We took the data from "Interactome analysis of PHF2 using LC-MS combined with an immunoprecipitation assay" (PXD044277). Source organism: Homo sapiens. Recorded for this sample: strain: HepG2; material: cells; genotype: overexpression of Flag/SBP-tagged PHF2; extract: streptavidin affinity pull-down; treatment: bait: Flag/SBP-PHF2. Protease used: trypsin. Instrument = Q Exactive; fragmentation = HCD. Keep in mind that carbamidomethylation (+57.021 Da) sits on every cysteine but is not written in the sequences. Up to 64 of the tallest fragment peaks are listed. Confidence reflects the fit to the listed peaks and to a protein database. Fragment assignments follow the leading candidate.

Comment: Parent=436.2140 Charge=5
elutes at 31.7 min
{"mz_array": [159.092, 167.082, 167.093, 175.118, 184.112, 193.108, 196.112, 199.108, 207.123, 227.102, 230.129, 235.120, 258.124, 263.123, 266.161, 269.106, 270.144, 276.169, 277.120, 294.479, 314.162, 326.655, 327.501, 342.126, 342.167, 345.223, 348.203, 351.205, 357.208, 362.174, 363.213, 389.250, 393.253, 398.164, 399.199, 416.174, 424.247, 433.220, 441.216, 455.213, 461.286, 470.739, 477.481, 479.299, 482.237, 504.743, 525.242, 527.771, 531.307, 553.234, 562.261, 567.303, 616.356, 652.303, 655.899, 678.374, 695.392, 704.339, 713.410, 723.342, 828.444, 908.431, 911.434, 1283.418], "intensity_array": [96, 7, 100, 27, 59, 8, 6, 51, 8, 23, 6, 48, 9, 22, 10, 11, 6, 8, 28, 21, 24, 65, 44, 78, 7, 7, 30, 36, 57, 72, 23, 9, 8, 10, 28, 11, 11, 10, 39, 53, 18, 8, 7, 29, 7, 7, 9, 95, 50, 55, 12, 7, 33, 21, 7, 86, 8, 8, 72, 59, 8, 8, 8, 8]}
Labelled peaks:
351.205 → y3
479.299 → y4
616.356 → y5
713.410 → y6
357.208 → y6^2
828.444 → y7
527.771 → y9^2
269.106 → b2
416.174 → b3
553.234 → b4
277.120 → b4^2
652.303 → b5
326.655 → b5^2
723.342 → b6
362.174 → b6^2
455.213 → b7^2
504.743 → b8^2
562.261 → b9^2
276.169 → y2-H2O
461.286 → y4-H2O
398.164 → b3-H2O
525.242 → a4
199.108 → int. PE-CO
207.123 → int. PH-CO
227.102 → int. PE
230.129 → int. AW-CO
235.120 → int. PH
258.124 → int. AW
266.161 → int. HK
363.213 → int. PHK
567.303 → int. PHKGF
704.339 → int. PEDPHK
159.092 → Imm-W
First choice: HMFHVAWVDPEDPHKGFK
Chance of being right: 99%
Chemical formula: C102H141N27O25S
Explained intensity: 59%
Cleavages seen: 13 of 17
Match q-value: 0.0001
Protein match: Acetyl-CoA carboxylase 2 (ACACB, O00763)
Position in protein: 1843-1860
Residues whose order the peaks leave open: H1-M2, P10-E11, G16-K18